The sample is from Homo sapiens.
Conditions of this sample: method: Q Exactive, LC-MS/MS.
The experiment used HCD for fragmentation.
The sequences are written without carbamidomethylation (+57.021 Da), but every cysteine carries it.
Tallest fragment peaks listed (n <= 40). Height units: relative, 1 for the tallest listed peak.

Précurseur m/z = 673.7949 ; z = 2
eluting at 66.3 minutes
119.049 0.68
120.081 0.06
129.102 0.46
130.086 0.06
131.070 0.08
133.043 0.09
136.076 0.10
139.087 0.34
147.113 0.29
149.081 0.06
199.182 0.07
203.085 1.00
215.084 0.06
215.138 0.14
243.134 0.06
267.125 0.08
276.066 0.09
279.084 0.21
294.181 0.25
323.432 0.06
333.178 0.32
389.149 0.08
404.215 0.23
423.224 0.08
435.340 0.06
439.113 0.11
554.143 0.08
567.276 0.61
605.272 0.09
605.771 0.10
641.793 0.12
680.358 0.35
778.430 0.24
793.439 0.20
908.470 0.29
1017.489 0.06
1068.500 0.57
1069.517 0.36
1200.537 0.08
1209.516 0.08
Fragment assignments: 147.113 y1 | 333.178 y3 | 404.215 y4 | 567.276 y5 | 680.358 y6 | 793.439 y7 | 908.470 y8 | 1068.500 y9 | 279.084 b2 | 439.113 b3 | 554.143 b4 | 129.102 y1-H2O | 130.086 y1-NH3 | 215.084 b2-CH4SO | 641.793 parent-CH4SO++ | 276.066 internal CD | 389.149 internal CDI | 133.043 imm. C(cam) | 136.076 imm. Y
Best match: M[+15.9949]MCDIIYAGEK (tentative) or MM[+15.9949]CDIIYAGEK (tentative)
Localization is not certain.
Protein: Enoyl-CoA hydratase, mitochondrial (ECHS1, P30084) | Organism: Homo sapiens